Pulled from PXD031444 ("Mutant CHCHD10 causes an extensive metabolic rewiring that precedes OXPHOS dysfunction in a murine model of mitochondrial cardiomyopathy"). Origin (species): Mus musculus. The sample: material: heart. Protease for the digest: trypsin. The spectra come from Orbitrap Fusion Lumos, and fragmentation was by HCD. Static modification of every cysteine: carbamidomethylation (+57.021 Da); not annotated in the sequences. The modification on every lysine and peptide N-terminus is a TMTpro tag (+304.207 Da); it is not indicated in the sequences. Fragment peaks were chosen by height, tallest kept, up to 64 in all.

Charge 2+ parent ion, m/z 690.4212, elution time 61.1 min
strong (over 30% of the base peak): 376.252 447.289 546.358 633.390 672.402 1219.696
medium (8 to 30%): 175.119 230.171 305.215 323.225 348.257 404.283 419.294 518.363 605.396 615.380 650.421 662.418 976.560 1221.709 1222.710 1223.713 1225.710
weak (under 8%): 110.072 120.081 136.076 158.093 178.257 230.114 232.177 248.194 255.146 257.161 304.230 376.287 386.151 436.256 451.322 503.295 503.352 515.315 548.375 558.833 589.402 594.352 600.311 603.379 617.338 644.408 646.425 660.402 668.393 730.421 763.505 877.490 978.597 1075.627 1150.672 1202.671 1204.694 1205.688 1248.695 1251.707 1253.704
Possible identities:
1. VVFLNTQVR (prob. 90%)
Modified residues: only the fixed ones; Bonds covered: 7 of 8; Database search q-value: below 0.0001
Fragment ions:
ion	m/z
y1	175.119
y4	503.295
y5	617.338
y6	730.421
y7	877.490
y8	976.560
b1	404.283
b2	503.352
b3	650.421
b4	763.505
b6	978.597
y1-NH3	158.093
y2-NH3	257.161
y5-NH3	600.311
a1	376.287
Imm-F	120.081
whole tag	305.215